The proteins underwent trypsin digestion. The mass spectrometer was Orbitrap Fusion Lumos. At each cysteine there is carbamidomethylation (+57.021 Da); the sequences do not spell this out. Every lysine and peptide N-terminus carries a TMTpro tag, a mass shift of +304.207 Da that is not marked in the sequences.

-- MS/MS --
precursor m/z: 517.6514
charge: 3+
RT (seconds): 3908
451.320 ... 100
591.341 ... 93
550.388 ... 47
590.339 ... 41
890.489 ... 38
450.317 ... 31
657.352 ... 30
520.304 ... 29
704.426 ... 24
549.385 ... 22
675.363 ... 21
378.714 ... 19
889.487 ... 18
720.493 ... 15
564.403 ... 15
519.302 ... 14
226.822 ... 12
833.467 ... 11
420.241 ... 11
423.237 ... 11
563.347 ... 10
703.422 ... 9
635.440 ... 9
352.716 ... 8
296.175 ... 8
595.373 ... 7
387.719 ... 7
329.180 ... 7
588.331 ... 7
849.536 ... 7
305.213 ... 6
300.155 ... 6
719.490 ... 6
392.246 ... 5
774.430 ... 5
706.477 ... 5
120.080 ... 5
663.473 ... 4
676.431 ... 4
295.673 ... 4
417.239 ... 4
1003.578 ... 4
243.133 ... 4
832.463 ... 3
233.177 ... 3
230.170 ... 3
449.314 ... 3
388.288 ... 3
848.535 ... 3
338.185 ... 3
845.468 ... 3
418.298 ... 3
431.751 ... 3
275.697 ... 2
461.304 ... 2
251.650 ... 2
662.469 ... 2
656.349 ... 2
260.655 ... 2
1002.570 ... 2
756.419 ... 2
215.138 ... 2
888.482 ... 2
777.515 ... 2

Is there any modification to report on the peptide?
No reportable modification.

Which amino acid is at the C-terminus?
Lysine [K].

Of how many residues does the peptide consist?
Length: 10 residues.

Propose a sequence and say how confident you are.
DPASVAAAIK [secure, 99%]

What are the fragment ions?
305.21 -> cleaved tag | 329.18 -> int. ASVA | 392.25 -> a1 | 420.24 -> b1 | 451.32 -> y1 | 564.40 -> y2 | 588.33 -> b3 | 635.44 -> y3 | 657.35 -> b4-H2O | 675.36 -> b4 | 706.48 -> y4 | 756.42 -> b5-H2O | 774.43 -> b5 | 777.52 -> y5 | 845.47 -> b6
Apparently also in the isolation window: SQAIEGLVK, charge 3, m/z 518.32; its peaks: 520.30 -> b2 | 550.39 -> y2 | 591.34 -> b3 | 663.47 -> y3 | 704.43 -> b4 | 720.49 -> y4 | 833.47 -> b5 | 849.54 -> y5 | 890.49 -> b6 | 1003.58 -> b7